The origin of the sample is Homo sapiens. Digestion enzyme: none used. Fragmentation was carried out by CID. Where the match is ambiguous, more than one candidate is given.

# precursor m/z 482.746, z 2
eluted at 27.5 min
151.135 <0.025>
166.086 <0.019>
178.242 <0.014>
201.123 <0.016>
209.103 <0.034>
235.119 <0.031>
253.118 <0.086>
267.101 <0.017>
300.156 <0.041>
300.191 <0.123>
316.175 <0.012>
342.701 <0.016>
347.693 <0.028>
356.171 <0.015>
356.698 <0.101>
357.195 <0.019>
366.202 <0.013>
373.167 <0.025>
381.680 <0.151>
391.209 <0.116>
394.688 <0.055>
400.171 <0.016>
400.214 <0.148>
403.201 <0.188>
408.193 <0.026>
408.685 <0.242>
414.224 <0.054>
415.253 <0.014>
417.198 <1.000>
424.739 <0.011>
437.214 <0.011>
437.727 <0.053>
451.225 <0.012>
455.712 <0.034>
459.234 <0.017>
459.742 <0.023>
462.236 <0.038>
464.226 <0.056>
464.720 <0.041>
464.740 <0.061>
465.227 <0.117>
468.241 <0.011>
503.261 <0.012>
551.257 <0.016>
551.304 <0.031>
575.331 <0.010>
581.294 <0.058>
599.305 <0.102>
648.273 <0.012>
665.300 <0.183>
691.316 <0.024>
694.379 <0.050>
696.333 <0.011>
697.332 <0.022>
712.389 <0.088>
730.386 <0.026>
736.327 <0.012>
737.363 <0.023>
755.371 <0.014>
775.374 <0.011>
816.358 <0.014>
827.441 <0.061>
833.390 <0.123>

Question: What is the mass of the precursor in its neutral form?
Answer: 963.477 Da, obtained as 2 × (m/z − 1.00728).

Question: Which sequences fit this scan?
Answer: GHLENNPAL (confidence 99%)

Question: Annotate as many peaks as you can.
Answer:
300.191: y3
373.167: b7-NH3²⁺
381.680: b7²⁺
408.193: b8-H2O²⁺
408.685: b8-NH3²⁺
417.198: b8²⁺
437.214: b4
551.257: b5
648.273: b6-NH3
665.300: b6
816.358: b8-NH3
833.390: b8
Looks chimeric with: HPVQHISF/2 at m/z 482.75, with y1 166.086, b2 235.119, y2 253.118, y3 366.202, y4 503.261, b5 599.305, b6 712.389, y6 730.386, y7 827.441